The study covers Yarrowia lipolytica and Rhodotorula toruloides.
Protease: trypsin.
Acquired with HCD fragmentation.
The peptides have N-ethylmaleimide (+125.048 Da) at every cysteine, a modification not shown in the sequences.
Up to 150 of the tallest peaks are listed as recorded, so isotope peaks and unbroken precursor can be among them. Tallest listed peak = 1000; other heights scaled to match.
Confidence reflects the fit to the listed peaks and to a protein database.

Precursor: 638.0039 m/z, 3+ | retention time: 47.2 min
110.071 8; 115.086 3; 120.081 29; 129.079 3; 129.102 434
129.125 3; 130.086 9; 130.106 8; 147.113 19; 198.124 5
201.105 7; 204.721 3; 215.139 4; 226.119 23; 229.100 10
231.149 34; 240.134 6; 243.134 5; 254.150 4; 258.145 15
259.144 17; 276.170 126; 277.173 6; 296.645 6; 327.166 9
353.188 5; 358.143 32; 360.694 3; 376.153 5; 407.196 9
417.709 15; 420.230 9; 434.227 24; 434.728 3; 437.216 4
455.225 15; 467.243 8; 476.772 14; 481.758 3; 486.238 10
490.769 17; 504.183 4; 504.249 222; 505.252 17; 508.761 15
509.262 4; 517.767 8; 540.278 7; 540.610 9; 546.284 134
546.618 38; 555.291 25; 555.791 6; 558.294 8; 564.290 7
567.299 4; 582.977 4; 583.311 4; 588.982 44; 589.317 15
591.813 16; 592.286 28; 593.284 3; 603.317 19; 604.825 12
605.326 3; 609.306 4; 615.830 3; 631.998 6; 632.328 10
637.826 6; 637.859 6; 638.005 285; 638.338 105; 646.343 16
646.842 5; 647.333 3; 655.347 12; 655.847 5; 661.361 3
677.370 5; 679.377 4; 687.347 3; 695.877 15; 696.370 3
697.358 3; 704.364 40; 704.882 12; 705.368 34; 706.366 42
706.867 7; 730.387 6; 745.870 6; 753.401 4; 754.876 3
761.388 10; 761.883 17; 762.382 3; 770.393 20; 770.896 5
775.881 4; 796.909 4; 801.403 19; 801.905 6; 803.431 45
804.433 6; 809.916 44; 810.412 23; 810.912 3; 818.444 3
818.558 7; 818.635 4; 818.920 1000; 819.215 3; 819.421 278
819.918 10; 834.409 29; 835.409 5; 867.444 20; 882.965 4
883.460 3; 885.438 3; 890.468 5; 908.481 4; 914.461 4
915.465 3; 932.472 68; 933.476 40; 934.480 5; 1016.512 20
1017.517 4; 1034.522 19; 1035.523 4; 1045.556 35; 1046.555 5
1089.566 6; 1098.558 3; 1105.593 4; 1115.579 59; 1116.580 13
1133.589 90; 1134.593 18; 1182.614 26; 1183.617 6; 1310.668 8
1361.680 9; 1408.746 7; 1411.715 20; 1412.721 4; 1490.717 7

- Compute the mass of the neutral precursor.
  A neutral mass of 1910.990 Da follows from (m/z − 1.00728) × 3.

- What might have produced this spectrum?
  FKPQTQHLEVTVPMEK - near certain

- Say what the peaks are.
  110.071 (H immonium); 120.081 (F immonium); 129.102 (y1-H2O); 130.086 (y1-NH3); 130.106 (y1-H2O isotope); 147.113 (y1); 198.124 (int(PQ-CO)); 201.105 (int(PM-CO)); 215.139 (int(LE-CO)); 226.119 (int(PQ)); 229.100 (int(PM)); 243.134 (int(LE)); 258.145 (y2-H2O); 259.144 (b2-NH3); 276.170 (b2); 277.173 (b2 isotope); 327.166 (int(PQT)); 358.143 (int(PME)); 407.196 (y3); 434.227 (b7 2+); 434.728 (b7 2+ isotope); 455.225 (int(PQTQ)); 481.758 (b8-H2O 2+); 486.238 (y4-H2O); 490.769 (b8 2+); 504.249 (y4); 505.252 (y4 isotope); 546.284 (b9-H2O 2+); 555.291 (b9 2+); 555.791 (b9 2+ isotope); 588.982 (y15 3+); 589.317 (y15 3+ isotope); 591.813 (y10 2+); 592.286 (int(PQTQH)); 593.284 (int(PQTQH) isotope); 603.317 (y5); 604.825 (b10 2+); 605.326 (b10 2+ isotope); 631.998 (parent-H2O 3+); 632.328 (parent-NH3 3+); 638.005 (parent 3+); 638.338 (parent 3+ isotope); 646.343 (b11-H2O 2+); 646.842 (b11-H2O 2+ isotope); 647.333 (y11-NH3 2+); 655.347 (b11 2+); 655.847 (b11 2+ isotope); 695.877 (b12-H2O 2+); 696.370 (b12-NH3 2+); 697.358 (y12-H2O 2+); 704.364 (y6); 704.882 (b12 2+); 705.368 (int(PQTQHL)); 706.366 (y12 2+); 706.867 (y12 2+ isotope); 730.387 (b6); 753.401 (b13 2+); 761.388 (y13-H2O 2+); 761.883 (y13-NH3 2+); 762.382 (y13-NH3 2+ isotope); 770.393 (y13 2+); 770.896 (y13 2+ isotope); 803.431 (y7); 804.433 (y7 isotope); 809.916 (b14-H2O 2+); 810.412 (b14-H2O 2+ isotope); 810.912 (b14-H2O 2+ 2nd isotope); 818.920 (b14 2+); 819.421 (b14 2+ isotope); 819.918 (b14 2+ 2nd isotope); 867.444 (b7); 882.965 (y15 2+); 883.460 (y15 2+ isotope); 914.461 (y8-H2O); 915.465 (y8-H2O isotope); 932.472 (y8); 933.476 (y8 isotope); 934.480 (y8 2nd isotope); 1045.556 (y9); 1046.555 (y9 isotope); 1182.614 (y10); 1183.617 (y10 isotope); 1310.668 (y11); 1408.746 (b12); 1411.715 (y12); 1412.721 (y12 isotope)